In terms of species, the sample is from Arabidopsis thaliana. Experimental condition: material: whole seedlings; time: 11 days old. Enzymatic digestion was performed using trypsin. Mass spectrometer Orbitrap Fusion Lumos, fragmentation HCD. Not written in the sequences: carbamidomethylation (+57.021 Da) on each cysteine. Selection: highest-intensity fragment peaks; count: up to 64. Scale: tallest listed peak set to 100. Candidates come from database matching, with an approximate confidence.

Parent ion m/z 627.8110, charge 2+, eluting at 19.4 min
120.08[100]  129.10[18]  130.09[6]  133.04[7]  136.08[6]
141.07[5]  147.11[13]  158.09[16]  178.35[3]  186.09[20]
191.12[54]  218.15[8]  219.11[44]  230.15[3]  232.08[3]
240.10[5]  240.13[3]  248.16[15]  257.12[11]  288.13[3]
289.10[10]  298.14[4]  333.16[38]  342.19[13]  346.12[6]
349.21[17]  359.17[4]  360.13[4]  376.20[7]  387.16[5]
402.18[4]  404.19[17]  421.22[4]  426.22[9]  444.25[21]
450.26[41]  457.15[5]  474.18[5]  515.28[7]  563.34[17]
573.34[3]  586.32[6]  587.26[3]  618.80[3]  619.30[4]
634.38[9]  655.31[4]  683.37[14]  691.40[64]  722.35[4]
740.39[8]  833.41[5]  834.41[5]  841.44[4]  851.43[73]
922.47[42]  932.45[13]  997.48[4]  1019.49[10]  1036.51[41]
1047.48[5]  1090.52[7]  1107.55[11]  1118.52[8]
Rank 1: FANACGAITTTK
Confidence: confident, 99%
Not ruled out: none
Mods: only the fixed ones; Molecular formula: C53H87N15O18S; Monoisotopic mass: 1253.6074 Da; Error: +0.0 ppm; Explained intensity: 80%; Bond coverage: 11 of 11; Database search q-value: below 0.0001; Precursor neutral mass: 1253.607 Da; Stretches of unproven order: none
Peak assignments:
120.08 imm. F
851.43 y8
691.40 y7
191.12 a2
219.11 b2
922.47 y9
1036.51 y10
450.26 y4
333.16 b3
186.09 internal AN
129.10 y1-H2O
404.19 b4
349.21 y3
563.34 y5
158.09 internal AN-CO
248.16 y2
147.11 y1
1107.55 y11
257.12 internal ANA
1019.49 y10-NH3
289.10 internal ACG
634.38 y6
426.22 y8 2+
376.20 a4
133.04 imm. C(cam)
346.12 internal NAC
130.09 y1-NH3
834.41 y8-NH3
402.18 internal CGAI
619.30 prec-NH3 2+
360.13 internal ACGA
618.80 prec-H2O 2+
232.08 internal AC
230.15 y2-H2O